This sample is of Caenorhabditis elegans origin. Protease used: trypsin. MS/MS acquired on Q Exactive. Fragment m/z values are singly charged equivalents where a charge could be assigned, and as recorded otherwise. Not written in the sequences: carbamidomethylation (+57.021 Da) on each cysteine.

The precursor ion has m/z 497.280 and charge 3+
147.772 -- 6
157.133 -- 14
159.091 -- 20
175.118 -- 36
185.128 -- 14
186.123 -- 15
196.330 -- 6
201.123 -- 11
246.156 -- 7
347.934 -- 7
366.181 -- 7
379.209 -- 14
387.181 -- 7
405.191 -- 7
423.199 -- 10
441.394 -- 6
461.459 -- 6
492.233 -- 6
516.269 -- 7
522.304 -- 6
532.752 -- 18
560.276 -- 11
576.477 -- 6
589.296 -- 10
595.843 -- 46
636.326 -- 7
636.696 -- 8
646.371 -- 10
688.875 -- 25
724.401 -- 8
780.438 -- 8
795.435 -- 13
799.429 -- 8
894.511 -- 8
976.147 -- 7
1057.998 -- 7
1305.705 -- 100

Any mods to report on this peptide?
No.

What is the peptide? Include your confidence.
1) LADFGLARPFVQR (very strong, 99%)

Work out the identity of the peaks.
157.133: a2, 175.118: y1, 185.128: b2, 522.304: y9^2, 595.843: y10^2, 646.371: y5, 688.875: y12^2, 1305.705: y11

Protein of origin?
Probable cyclin-dependent kinase 9 (cdk-9, Q9TVL3), residues 233 to 245.

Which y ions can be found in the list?
y1, y5, y9, y10, y11 and y12.

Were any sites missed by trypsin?
Zero.

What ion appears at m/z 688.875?
m/z 688.875 corresponds to y12^2, i.e. the last 12 residues (ADFGLARPFVQR), charge 2+.